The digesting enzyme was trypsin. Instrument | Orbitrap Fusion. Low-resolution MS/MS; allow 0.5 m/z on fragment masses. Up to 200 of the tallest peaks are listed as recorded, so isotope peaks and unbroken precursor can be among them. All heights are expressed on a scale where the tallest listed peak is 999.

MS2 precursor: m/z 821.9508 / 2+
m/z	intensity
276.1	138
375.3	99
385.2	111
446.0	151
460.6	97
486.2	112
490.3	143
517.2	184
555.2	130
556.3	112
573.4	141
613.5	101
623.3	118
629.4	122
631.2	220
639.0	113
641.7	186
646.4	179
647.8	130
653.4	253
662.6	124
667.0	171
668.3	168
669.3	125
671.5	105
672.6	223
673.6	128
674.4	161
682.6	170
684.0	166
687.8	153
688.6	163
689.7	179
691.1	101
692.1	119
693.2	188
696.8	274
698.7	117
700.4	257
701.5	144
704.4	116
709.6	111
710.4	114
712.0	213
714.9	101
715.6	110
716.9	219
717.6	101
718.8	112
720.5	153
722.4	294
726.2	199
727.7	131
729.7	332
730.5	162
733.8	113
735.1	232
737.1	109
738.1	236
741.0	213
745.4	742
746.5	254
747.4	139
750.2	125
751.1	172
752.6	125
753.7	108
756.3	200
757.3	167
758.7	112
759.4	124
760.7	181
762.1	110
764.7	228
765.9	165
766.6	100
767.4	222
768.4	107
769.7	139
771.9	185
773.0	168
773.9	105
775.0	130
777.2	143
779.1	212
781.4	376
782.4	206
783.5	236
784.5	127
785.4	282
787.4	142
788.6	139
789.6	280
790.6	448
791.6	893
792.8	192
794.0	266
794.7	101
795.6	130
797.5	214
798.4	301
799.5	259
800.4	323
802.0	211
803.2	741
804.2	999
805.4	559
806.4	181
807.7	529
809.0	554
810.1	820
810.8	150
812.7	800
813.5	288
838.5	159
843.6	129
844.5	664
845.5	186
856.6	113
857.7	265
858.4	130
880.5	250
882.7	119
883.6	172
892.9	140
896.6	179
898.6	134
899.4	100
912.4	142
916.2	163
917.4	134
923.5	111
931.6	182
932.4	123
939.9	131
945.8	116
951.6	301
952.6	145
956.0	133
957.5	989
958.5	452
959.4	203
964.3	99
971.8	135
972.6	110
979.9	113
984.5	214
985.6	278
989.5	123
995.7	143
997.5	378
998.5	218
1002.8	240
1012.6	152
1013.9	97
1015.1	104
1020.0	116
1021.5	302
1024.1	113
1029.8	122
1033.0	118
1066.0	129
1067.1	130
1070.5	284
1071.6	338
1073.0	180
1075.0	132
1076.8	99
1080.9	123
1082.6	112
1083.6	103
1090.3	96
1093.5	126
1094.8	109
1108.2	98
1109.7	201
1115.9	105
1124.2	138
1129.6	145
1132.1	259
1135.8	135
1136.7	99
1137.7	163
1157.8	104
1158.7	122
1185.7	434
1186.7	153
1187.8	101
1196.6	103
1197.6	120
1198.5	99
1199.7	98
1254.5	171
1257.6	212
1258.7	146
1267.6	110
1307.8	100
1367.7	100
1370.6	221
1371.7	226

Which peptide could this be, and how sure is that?
WGTIDILVNNAGITR - 0.99

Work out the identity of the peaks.
y(9) at 957.5; prec-H2O²⁺ at 812.7; y(7) at 745.4; y(8) at 844.5; y(9) 13C at 958.5; y(11) at 1185.7; b(7)-H2O at 781.4; y(7) 13C at 746.5; b(8)-H2O at 880.5; b(7)-H2O 13C at 782.4; y(8) 13C at 845.5; b(6)-H2O at 668.3; y(11) 13C at 1186.7; b(9) at 1012.6; y(2) at 276.1; b(5)-H2O at 555.2; b(11) at 1197.6; b(13) at 1367.7; b(11) 13C at 1198.5

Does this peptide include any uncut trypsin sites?
Missed sites: 0.